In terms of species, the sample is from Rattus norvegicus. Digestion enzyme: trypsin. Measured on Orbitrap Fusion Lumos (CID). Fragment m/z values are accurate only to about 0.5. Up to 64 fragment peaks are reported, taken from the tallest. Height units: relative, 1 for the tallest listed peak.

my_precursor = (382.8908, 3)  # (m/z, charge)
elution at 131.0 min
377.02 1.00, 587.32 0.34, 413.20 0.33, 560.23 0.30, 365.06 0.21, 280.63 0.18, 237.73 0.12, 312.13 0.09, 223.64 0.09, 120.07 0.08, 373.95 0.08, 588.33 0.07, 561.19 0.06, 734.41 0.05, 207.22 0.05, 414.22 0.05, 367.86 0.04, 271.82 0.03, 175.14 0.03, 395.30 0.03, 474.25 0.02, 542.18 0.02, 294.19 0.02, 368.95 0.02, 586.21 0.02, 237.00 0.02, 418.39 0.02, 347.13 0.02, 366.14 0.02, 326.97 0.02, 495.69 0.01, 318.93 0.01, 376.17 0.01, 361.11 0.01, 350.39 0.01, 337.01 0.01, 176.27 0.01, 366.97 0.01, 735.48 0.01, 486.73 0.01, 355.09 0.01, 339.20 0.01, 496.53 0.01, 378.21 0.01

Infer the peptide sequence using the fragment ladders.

The neutral mass of the precursor (m/z 382.8908, 3+) is 1145.651 Da.

Reading the y ions from the C-terminus, with water plus a proton (19.018) as the start:
y1 175.14: +156.12 = R
y2 312.13: +136.99 = H
y3 413.20: +101.07 = T
y4 560.23: +147.03 = F
From: last y ion; to: whole peptide (MH+); difference: 586.43 = maybe K(+229.16), after taking off the terminal +229.16

Beginning at a proton (1.007), read the b ions from the N-terminus:
b2 474.25: +473.24 = tentatively D + E, or F + P, or L/I + M, or M(+15.99) + P, after taking off the terminal +229.16, order unknown
b3 587.32: +113.07 = L/I
b4 734.41: +147.09 = F
Taking water and the last b ion from MH+ leaves 394.24 = residues not identified by this step

What the steps support is [473.24]LFTHR; they leave the rest open. Read L as L or I.

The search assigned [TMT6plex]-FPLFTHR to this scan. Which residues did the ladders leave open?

The gap of 473.24 is [TMT6plex]-FP, calculated 473.284.
Calculated mass 1145.655 Da; observed 1145.651 Da.

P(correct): 99%
Explained peaks: y1 at 175.14, y2 at 312.13, y3 at 413.20, y3 2+ at 207.22, y4 at 560.23, y4 2+ at 280.63, b2 at 474.25, b2 2+ at 237.73, b3 at 587.32, b4 at 734.41, b4 2+ at 367.86, y3-H2O at 395.30, y4-H2O at 542.18, p-H2O 3+ at 377.02, immonium F at 120.07, y3 isotope at 414.22, y4 isotope at 561.19, b3 isotope at 588.33, b4 isotope at 735.48